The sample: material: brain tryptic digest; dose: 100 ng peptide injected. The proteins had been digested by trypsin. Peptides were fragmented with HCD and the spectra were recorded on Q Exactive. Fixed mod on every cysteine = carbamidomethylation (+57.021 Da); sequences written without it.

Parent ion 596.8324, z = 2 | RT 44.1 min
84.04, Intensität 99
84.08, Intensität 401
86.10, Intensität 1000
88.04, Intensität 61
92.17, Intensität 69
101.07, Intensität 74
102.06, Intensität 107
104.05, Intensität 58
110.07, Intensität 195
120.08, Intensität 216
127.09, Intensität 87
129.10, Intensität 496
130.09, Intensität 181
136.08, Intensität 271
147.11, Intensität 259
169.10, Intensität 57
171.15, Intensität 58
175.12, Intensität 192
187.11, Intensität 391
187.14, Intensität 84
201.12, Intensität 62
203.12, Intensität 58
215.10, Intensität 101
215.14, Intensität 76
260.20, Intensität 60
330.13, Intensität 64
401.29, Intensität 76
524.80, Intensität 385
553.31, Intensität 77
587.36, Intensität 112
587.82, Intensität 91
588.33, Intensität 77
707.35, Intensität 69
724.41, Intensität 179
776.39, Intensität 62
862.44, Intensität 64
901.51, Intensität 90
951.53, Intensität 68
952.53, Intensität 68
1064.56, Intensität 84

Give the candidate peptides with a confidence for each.
SGPGGLHADLLR
P(correct): 99%
Other contenders: none

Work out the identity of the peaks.
86.10: imm L/I
88.04: imm D
110.07: imm H
175.12: y1
401.29: y3
524.80: y10^2
553.31: y11^2
587.36: y5
587.82: precursor-18^2
724.41: y6
951.53: y9
952.53: y9+i

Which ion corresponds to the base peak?
The ion observed at m/z 86.10 is imm L/I. It represents the immonium ion of leucine or isoleucine.